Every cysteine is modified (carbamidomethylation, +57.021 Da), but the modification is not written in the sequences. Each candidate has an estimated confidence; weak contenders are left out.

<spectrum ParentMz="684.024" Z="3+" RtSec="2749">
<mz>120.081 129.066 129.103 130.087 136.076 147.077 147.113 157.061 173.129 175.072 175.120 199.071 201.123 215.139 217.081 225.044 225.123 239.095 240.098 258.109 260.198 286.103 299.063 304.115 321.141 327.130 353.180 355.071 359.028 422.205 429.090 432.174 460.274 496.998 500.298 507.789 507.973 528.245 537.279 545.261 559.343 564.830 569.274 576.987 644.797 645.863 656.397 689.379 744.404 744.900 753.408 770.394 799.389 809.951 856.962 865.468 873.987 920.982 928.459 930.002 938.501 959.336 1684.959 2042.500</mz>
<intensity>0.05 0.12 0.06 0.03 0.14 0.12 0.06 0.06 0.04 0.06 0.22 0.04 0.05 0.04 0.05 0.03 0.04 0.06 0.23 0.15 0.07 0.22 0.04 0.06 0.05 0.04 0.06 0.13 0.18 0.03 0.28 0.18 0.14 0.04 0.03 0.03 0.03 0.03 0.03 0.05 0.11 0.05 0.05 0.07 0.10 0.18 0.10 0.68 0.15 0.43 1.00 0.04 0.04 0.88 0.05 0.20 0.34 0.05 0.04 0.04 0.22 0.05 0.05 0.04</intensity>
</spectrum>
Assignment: SSEQLQSYQAEIIELRR
Estimated probability: 0.99
Mods: none; Chemical formula: C87H144N26O31; Monoisotopic mass: 2049.0491 Da; Matched intensity: 68%
Annotation:
y1: 175.120
y8²⁺: 500.298
y10²⁺: 645.863
y11²⁺: 689.379
y12²⁺: 753.408
y13²⁺: 809.951
y14²⁺: 873.987
y15²⁺: 938.501
b2: 175.072
b3: 304.115
b4: 432.174
b5: 545.261
y12-H2O²⁺: 744.404
y12-NH3²⁺: 744.900
y14-NH3²⁺: 865.468
b2-H2O: 157.061
b3-H2O: 286.103
a2: 147.077
int SE-H2O: 199.071
int SE: 217.081
int EQ-H2O: 240.098
int EQ: 258.109
Imm-Y: 136.076

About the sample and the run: Sample origin: Homo sapiens. The experiment used HCD for fragmentation.